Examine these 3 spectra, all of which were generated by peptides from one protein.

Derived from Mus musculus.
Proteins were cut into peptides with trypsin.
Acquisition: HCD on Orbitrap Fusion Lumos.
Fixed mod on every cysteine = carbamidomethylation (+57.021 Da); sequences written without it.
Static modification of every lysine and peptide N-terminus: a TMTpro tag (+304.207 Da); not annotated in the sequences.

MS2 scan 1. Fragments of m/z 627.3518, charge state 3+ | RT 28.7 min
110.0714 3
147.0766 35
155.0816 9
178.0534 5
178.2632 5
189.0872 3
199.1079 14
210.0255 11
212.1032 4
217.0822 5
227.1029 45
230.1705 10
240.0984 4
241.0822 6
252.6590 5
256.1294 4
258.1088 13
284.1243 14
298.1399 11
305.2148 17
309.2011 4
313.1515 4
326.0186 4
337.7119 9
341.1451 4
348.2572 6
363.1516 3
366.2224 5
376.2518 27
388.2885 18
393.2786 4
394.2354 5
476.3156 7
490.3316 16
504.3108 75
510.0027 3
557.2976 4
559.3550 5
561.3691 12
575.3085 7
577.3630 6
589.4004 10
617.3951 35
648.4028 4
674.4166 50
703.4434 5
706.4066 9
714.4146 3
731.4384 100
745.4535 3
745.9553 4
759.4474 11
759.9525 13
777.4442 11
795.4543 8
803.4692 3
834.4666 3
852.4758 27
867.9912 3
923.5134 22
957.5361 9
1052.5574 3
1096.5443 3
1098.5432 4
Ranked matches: {"AQIGGPEAGKSEQ": 0.99}
Ion assignments: 147.0766 -> y1, 363.1516 -> y3, 795.4543 -> y4, 852.4758 -> y5, 923.5134 -> y6, 1052.5574 -> y7, 575.3085 -> y8^2, 376.2518 -> b1, 504.3108 -> b2, 617.3951 -> b3, 674.4166 -> b4, 731.4384 -> b5, 957.5361 -> b7, 759.4474 -> b10^2, 258.1088 -> y2-H2O, 777.4442 -> y4-H2O, 834.4666 -> y5-H2O, 714.4146 -> b5-NH3, 348.2572 -> a1, 476.3156 -> a2, 589.4004 -> a3, 703.4434 -> a5, 155.0816 -> internal GP, 189.0872 -> internal SE-CO, 199.1079 -> internal PE-CO, 212.1032 -> internal GGP, 217.0822 -> internal SE, 227.1029 -> internal PE, 284.1243 -> internal GPE, 298.1399 -> internal PEA, 341.1451 -> internal GGPE, 490.3316 -> internal GK, 559.3550 -> internal GKS-H2O, 561.3691 -> internal AGK, 577.3630 -> internal GKS, 648.4028 -> internal AGKS, 706.4066 -> internal GKSE, 305.2148 -> cleaved tag, 759.9525 -> b10^2 M+1

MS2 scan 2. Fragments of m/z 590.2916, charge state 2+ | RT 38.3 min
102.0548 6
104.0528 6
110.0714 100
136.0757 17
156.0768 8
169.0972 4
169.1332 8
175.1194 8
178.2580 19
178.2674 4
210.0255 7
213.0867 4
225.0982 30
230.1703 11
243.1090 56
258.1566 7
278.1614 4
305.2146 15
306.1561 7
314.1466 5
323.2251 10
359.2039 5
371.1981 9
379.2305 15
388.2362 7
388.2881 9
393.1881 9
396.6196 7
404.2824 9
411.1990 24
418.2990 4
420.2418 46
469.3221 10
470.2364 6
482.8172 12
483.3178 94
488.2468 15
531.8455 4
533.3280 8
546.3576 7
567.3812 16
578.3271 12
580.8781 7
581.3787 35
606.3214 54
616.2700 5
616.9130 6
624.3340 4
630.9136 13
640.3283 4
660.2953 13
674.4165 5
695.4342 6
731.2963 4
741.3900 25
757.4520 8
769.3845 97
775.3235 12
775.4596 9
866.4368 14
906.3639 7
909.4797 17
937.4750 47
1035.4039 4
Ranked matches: {"DWYPAHS": 0.95}
Ion assignments: 243.1090 -> y2, 314.1466 -> y3, 411.1990 -> y4, 420.2418 -> b1, 606.3214 -> b2, 769.3845 -> b3, 866.4368 -> b4, 937.4750 -> b5, 225.0982 -> y2-H2O, 393.1881 -> y4-H2O, 578.3271 -> a2, 741.3900 -> a3, 909.4797 -> a5, 169.0972 -> internal PA, 306.1561 -> internal PAH, 110.0714 -> Imm-H, 136.0757 -> Imm-Y, 305.2146 -> cleaved tag

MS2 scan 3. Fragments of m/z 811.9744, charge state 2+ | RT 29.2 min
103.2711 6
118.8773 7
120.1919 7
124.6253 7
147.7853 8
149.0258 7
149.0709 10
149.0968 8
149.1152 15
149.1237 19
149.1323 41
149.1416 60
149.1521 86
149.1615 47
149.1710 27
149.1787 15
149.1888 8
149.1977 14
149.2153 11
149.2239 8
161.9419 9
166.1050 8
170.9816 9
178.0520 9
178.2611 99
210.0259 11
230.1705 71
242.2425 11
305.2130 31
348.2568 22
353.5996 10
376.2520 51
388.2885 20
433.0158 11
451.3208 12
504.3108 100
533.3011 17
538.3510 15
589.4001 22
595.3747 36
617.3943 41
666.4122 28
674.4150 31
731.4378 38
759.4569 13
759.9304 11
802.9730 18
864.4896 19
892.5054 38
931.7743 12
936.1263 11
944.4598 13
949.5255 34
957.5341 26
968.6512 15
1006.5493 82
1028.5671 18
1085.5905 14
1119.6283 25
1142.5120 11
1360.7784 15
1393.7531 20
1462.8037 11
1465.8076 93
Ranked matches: {"AQIGGPEAGKS": 0.99}
Ion assignments: 538.3510 -> y2, 595.3747 -> y3, 666.4122 -> y4, 892.5054 -> y6, 949.5255 -> y7, 1006.5493 -> y8, 1119.6283 -> y9, 376.2520 -> b1, 504.3108 -> b2, 617.3943 -> b3, 674.4150 -> b4, 731.4378 -> b5, 957.5341 -> b7, 1028.5671 -> b8, 1085.5905 -> b9, 759.4569 -> b10^2, 348.2568 -> a1, 589.4001 -> a3, 802.9730 -> prec-H2O^2, 305.2130 -> cleaved tag

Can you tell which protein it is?
Heat shock protein beta-1 (Hspb1, P14602).

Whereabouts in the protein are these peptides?
DWYPAHS (21-27), AQIGGPEAGKS (193-203), AQIGGPEAGKSEQ (193-205).

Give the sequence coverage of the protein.
10% coverage, from 20 of 209 residues.